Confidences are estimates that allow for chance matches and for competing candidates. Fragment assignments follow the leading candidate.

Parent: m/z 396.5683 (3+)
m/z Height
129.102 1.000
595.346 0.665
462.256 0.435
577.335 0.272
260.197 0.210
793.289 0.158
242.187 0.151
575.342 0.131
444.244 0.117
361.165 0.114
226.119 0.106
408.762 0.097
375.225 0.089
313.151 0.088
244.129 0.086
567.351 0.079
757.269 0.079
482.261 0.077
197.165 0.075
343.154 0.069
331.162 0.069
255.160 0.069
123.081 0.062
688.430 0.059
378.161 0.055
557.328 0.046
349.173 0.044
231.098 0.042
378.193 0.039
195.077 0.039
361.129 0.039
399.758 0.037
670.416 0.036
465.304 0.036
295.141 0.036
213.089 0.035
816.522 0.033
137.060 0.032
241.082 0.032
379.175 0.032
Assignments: y2 +KL = 260.197 | y3 +D = 375.225 | y4 +S = 462.256 | y5 +L = 575.342 | y6 +L = 688.430 | y7 +K = 816.522 | y7²⁺ = 408.762 | y8²⁺ +I = 465.304 | y2-H2O = 242.187 | y4-H2O = 444.244 | y5-H2O = 557.328 | y6-H2O = 670.416 | y7-H2O²⁺ = 399.758 | b2-H2O = 241.082 | b4-H2O = 482.261 | b5-H2O = 595.346 | a2 = 231.098 | DK internal = 244.129 | SDK-H2O internal = 313.151 | SDK internal = 331.162
Candidate sequences:
  EEIKLLSDKL | confident, 99%
Modifications: none | Theoretical neutral mass: 1186.6809 Da | Mass error: +1.8 ppm | Bond coverage: 7 of 9 | From protein: Tropomyosin alpha-4 chain (TPM4, P67936) | Location: 187-196 | Residues the ladder does not order: K9-L10

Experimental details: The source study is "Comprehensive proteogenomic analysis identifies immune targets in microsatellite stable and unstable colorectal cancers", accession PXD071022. Sample species: Homo sapiens. Recorded for this sample: material: primary tumor tissue (colon); clinical group: colorectal adenocarcinoma; extract: HLA class I peptides (W6/32 immunoprecipitation). The peptides were measured without protease digestion. The spectra were recorded on Orbitrap Ascend.